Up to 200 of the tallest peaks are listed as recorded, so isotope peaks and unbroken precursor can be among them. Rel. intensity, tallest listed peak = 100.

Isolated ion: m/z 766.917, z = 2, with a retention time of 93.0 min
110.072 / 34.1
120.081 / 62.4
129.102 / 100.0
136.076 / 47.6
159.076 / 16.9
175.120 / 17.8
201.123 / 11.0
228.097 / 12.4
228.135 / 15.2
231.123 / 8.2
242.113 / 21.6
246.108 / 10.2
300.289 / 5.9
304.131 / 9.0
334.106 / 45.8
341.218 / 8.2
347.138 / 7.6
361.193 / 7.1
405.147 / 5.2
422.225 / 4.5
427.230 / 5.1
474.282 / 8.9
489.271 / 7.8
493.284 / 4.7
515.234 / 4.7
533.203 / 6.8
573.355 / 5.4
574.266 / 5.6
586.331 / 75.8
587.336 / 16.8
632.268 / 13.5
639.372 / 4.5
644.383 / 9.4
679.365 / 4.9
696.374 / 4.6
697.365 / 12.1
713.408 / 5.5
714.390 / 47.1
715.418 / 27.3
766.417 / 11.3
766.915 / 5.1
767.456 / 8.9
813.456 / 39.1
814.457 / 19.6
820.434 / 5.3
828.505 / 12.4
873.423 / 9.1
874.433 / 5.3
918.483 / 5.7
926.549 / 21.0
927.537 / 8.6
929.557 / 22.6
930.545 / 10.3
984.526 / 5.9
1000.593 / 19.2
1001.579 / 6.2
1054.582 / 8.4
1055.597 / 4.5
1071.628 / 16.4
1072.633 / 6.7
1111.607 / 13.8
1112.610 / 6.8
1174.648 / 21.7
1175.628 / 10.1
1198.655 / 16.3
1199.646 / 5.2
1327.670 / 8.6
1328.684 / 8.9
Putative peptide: SASLCAATLAAVLWR
How sure: 0.99
Not ruled out: none close
Modifications: none; Elemental formula: C68H113N19O19S; Calculated monoisotopic mass: 1531.8181 Da; Bond coverage: 13 of 14; Protein: Hexokinase-2 (Hk2, O08528); Position in protein: 382-396; Species: Mus musculus; Neutral mass: 1531.819 Da; Residues whose order the peaks leave open: S1-A2
Peak identities:
| m/z | ion |
|---|---|
| 714.39 | y14-H2O++ |
| 715.42 | y6+ |
| 929.56 | y8+ |
| 1174.65 | y11+ |
| 1000.59 | y9+ |
| 175.12 | y1+ |
| 159.08 | b2+ |
| 1071.63 | y10+ |
| 828.51 | y7+ |
| 228.10 | b3-H2O+ |
| 246.11 | b3+ |
| 644.38 | y5+ |
| 304.13 | int SLC |
| 474.28 | y3+ |
| 347.14 | int CAAT |
| 361.19 | y2+ |
| 1072.63 | y10+ iso1 |
| 573.36 | y4+ |
| 766.92 | prec++ |
| 679.37 | y13-NH3++ |
| 515.23 | b6-H2O+ |

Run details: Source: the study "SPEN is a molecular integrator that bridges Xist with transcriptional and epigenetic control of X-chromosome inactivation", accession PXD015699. Sample organism: Mus musculus. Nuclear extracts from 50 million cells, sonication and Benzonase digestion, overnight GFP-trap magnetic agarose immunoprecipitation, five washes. Sample conditions: material: nuclear extract; extract: GFP-trap immunoprecipitate. Proteolysis: trypsin. MS/MS on Q Exactive HF-X, fragmentation by HCD.